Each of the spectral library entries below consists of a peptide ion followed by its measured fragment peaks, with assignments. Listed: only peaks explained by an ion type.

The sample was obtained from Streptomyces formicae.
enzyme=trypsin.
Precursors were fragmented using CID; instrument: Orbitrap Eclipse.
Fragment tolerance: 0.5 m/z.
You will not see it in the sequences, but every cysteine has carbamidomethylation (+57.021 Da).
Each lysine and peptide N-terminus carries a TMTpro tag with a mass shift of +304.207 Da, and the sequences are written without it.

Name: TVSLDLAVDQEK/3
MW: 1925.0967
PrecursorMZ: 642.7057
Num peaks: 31
354.70 3 y3(2+)
451.33 94 y1
452.24 12 y1 M+1
461.70 11 y5(2+)
467.35 33 b6(2+)
497.29 4 y6(2+)
502.82 100 b7(2+)
505.32 4 b2
552.34 68 b8(2+)
580.37 43 y2
581.39 8 y2 M+1
609.84 4 b9(2+)
691.45 5 y3-NH3
708.41 13 y3
729.38 4 b11-H2O(2+)
738.39 73 b11(2+)
805.47 7 y4-H2O
806.46 13 y4-NH3
820.50 11 b5
823.52 33 y4
824.52 8 y4 M+1
904.50 3 y5-H2O
922.54 7 y5
933.57 10 b6
934.61 3 b6 M+1
1004.60 24 b7
1005.62 7 b7 M+1
1103.69 21 b8
1104.65 6 b8 M+1
1218.70 6 b9
1219.69 3 b9 M+1
Est. probability: 0.99